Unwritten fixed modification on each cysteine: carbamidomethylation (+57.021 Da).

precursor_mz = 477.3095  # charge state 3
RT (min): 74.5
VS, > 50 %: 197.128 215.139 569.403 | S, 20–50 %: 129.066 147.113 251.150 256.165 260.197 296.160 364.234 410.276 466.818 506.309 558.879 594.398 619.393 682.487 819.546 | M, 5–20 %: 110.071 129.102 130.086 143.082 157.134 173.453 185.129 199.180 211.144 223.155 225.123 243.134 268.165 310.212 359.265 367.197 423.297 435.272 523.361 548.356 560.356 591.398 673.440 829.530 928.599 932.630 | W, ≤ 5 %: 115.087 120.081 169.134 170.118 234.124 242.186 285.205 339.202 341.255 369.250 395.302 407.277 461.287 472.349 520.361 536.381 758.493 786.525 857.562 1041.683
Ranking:
1. EIAALLHIPLVLK: almost certain, 99%
Mods: none; Formula: C69H120N16O16; Calculated mass: 1428.9068 Da; Intensity explained: 71%; Species: Sulfurospirillum multivorans; Measured neutral mass: 1428.907 Da
Fragment assignments: 569.403 is y5, 215.139 is a2, 410.276 is y7 2+, 682.487 is y6, 819.546 is y7, 594.398 is y11 2+, 147.113 is y1, 251.150 is LH internal, 296.160 is b3-H2O, 256.165 is IAA internal, 260.197 is y2, 558.879 is y10 2+, 364.234 is LLH internal, 466.818 is y8 2+, 523.361 is y9 2+, 129.102 is y1-H2O, 211.144 is IP internal, 110.071 is immonium H, 310.212 is PLV internal, 130.086 is y1-NH3, 223.155 is LH-CO internal, 423.297 is IPLV internal, 225.123 is b2-H2O, 932.630 is y8, 143.082 is AA internal, 359.265 is y3, 435.272 is ALLH internal, 185.129 is IA internal, 367.197 is b4-H2O, 157.134 is IA-CO internal, 243.134 is b2, 115.087 is AA-CO internal, 461.287 is LHIP internal, 242.186 is y2-H2O, 369.250 is IAAL internal, 285.205 is y5 2+, 472.349 is y4, 341.255 is y3-H2O

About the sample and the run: The study's record names Sulfurospirillum multivorans and Sulfurospirillum cavolei NBRC 109482. Protease for the digest: trypsin. The spectra come from Orbitrap Fusion, and fragmentation was by HCD.